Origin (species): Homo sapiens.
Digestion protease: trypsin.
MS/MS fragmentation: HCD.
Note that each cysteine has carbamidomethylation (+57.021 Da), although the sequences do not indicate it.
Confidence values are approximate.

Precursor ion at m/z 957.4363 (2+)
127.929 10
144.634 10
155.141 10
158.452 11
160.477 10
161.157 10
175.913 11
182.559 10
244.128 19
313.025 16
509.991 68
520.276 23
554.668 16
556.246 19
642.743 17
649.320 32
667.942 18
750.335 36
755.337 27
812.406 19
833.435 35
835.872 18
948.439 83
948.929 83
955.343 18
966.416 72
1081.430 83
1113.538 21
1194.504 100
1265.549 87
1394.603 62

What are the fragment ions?
556.25 y_4, 750.34 y_6 +GH, 966.42 y_8 +SE, 1081.43 y_9 +D, 1194.50 y_10 +I, 1265.55 y_11 +A, 1394.60 y_12 +E, 835.87 y_14++ +LY, 244.13 b_2 +KD, 520.28 b_4 +LY, 649.32 b_5 +E, 833.44 b_7 +AI, 948.44 p-H2O++, 948.93 p-NH3++

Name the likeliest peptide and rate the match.
KDLYEAIDSEGHSYMR
ID confidence: 99%

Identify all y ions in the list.
y4, y6, y8, y9, y10, y11, y12 and y14.

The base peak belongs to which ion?
m/z 1194.504 is identified as y_10, representing the last 10 residues (IDSEGHSYMR), charge 1+.